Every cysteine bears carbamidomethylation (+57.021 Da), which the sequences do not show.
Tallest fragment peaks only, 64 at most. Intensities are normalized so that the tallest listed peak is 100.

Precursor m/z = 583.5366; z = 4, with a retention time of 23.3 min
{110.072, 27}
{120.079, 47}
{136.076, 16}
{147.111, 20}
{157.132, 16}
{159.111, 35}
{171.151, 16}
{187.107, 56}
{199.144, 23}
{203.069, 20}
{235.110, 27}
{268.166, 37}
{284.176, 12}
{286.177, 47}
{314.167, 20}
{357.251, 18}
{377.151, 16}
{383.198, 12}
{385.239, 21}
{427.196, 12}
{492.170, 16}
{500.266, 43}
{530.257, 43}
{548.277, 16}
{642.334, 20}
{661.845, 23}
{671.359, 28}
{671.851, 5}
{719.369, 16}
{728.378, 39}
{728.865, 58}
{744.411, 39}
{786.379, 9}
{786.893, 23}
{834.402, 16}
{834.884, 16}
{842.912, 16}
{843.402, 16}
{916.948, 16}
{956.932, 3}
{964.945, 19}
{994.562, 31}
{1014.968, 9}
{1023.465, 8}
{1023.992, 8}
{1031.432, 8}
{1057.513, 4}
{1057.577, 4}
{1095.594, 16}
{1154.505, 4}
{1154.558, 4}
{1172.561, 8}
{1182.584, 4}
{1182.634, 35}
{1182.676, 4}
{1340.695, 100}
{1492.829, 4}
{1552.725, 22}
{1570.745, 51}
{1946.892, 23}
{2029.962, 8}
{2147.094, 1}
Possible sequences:
- VSVVDFNDDGTSTHIIFEAHK: confident
Mods: none; Elemental formula: C103H155N27O35; Theoretical neutral mass: 2330.1179 Da; Precursor error: -0.3 ppm; Backbone bonds with an ion: 15 of 20; Measured neutral mass: 2330.117 Da; Residues whose order the peaks leave open: V1-S2, H14-I15, I16-A19
Ion assignments:
{110.072, 27} = Imm-H
{120.079, 47} = Imm-F
{136.076, 16} = none
{147.111, 20} = y1
{157.132, 16} = none
{159.111, 35} = a2
{171.151, 16} = internal-VV-CO
{187.107, 56} = b2
{199.144, 23} = internal-VV
{203.069, 20} = none
{235.110, 27} = none
{268.166, 37} = b3-H2O
{284.176, 12} = y2
{286.177, 47} = b3
{314.167, 20} = none
{357.251, 18} = a4
{377.151, 16} = none
{383.198, 12} = none
{385.239, 21} = b4
{427.196, 12} = internal-TSTH
{492.170, 16} = internal-DFND
{500.266, 43} = b5
{530.257, 43} = none
{548.277, 16} = none
{642.334, 20} = y11 2+
{661.845, 23} = y12-H2O 2+
{671.359, 28} = none
{671.851, 5} = none
{719.369, 16} = y13-H2O 2+
{728.378, 39} = y13 2+
{728.865, 58} = none
{744.411, 39} = y6
{786.379, 9} = none
{786.893, 23} = none
{834.402, 16} = y15-NH3 2+
{834.884, 16} = none
{842.912, 16} = y15 2+
{843.402, 16} = none
{916.948, 16} = none
{956.932, 3} = none
{964.945, 19} = y17-H2O 2+
{994.562, 31} = y8
{1014.968, 9} = y18-NH3 2+
{1023.465, 8} = y18 2+
{1023.992, 8} = none
{1031.432, 8} = b10-NH3
{1057.513, 4} = none
{1057.577, 4} = none
{1095.594, 16} = y9
{1154.505, 4} = none
{1154.558, 4} = none
{1172.561, 8} = none
{1182.584, 4} = none
{1182.634, 35} = y10
{1182.676, 4} = none
{1340.695, 100} = y12
{1492.829, 4} = none
{1552.725, 22} = y14-H2O
{1570.745, 51} = y14
{1946.892, 23} = y17
{2029.962, 8} = b19-H2O
{2147.094, 1} = none

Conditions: Recorded for this sample: organism: Schwanniomyces etchellsii; strain: CECT 11406; material: yeast cells. Digestion was done with trypsin. The mass spectrometer used for acquisition was TripleTOF 6600+.